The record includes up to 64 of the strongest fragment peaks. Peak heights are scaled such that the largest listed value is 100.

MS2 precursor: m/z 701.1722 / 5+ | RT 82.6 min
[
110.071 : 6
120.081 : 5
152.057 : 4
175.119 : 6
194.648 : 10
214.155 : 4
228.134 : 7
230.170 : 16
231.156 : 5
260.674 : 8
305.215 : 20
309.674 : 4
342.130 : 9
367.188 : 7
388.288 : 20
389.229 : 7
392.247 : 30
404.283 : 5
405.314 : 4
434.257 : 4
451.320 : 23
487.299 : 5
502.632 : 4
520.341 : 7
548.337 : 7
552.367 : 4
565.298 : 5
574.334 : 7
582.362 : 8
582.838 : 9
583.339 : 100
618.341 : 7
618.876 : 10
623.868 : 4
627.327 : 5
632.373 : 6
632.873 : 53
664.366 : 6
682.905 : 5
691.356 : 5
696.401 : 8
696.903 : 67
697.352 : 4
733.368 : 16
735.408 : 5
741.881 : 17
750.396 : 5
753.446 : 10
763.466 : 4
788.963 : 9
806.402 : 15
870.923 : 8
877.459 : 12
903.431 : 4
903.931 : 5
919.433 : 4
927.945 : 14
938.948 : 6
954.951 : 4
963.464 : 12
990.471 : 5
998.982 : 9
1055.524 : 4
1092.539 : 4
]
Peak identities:
451.32: y1 +K[TMTpro]
582.36: y2 +M
627.33: y7^2
691.36: y8^2 +Q
741.88: y9^2 +T
806.40: y10^2 +E
870.92: y11^2 +E
927.95: y12^2 +N
963.46: y13^2 +A
998.98: y14^2 +A
1055.52: y15^2 +I
392.25: b1 +[TMTpro]-S
618.34: b3 +PE
733.37: b4 +D
583.34: b5^2 +K[TMTpro]
632.87: b6^2 +V
696.90: b7^2 +Q
753.45: b8^2 +I
788.96: b9^2 +A
919.43: y12-17^2
954.95: y13-17^2
990.47: y14-17^2
574.33: b5-18^2
623.87: b6-18^2
228.13: internal VQ
342.13: internal PED
520.34: internal DK[TMTpro]-28
548.34: internal DK[TMTpro]
305.22: cleaved tag
Interpretation: [TMTpro]-SPEDK[TMTpro]VQIAANEETQEREEQMK[TMTpro]
Probability: 0.99
Could also be: none found
Modifications: a TMTpro tag on the N-terminus, a TMTpro tag on K5 and a TMTpro tag on K22
Calculated monoisotopic mass: 3500.8239 Da
Precursor mass error: +0.2 ppm
Backbone bonds with an ion: 16 of 21
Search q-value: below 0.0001
Precursor neutral mass: 3500.825 Da
Residues whose order the peaks leave open: P2-E3, E16-Q20

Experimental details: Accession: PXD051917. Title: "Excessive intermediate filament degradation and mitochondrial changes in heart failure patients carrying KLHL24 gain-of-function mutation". Derived from Homo sapiens. The protein sample was treated with trypsin for digestion. Recorded with HCD fragmentation (instrument: Orbitrap Exploris 480).